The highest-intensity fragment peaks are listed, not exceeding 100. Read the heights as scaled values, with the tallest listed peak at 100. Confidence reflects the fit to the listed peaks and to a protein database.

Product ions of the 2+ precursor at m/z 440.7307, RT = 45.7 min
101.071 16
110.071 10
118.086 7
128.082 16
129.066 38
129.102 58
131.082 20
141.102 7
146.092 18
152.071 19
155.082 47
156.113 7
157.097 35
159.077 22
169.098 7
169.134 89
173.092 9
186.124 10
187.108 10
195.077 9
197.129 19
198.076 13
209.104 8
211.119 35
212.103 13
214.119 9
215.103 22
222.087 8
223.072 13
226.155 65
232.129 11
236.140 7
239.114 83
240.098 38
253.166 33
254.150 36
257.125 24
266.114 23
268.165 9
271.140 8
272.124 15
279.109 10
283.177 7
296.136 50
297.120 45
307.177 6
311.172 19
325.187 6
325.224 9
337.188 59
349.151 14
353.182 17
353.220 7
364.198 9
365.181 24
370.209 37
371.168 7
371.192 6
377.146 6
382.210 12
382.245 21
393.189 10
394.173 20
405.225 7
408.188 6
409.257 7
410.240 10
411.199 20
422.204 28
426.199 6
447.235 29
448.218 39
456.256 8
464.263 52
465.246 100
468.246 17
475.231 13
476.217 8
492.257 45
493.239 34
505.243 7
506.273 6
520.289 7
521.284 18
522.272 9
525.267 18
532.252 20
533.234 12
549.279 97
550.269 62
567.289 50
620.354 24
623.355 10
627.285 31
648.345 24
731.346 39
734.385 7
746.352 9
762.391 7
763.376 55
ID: [Gln->pyro-Glu]-QQGPVGVNV (confidence 99%)
Formula: C38H61N11O13
Calculated monoisotopic mass: 879.4450 Da
Mass error: +2.1 ppm
Share of listed intensity explained: 25%
Bonds covered: 7 of 8
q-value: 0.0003
Measured neutral mass: 879.447 Da
Stretches of unproven order: Q1-Q2
Annotation: 465.246 a5; 550.269 b6; 763.376 b8; 297.120 b3; 240.098 b2; 370.209 y4-H2O; 493.239 b5; 215.103 y2-NH3; 532.252 b6-H2O; 394.173 b4; 101.071 imm(Q); 212.103 a2; 475.231 b5-H2O; 223.072 b2-NH3; 533.234 b6-NH3; 232.129 y2; 279.109 b3-H2O; 214.119 y2-H2O; 746.352 b8-NH3; 522.272 a6; 222.087 b2-H2O; 476.217 b5-NH3; 118.086 y1; 371.192 y4-NH3; 377.146 b4-NH3

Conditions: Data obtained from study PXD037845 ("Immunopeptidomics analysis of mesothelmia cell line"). The sample was prepared from Homo sapiens. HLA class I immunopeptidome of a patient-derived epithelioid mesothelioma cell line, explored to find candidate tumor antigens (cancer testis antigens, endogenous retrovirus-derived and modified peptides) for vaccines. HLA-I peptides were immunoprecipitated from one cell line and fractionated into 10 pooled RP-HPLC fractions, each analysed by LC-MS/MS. Cryomilled cells lysed in IGEPAL buffer; HLA-I complexes captured with W6/32 antibody, eluted with 10% acetic acid, RP-HPLC fractionated into 48 fractions concatenated to 10; nanoLC C18 Orbitrap Fusion DDA, HCD, no enzyme. These are peptides measured without any protease digest. The experiment used Orbitrap Fusion as its mass spectrometer.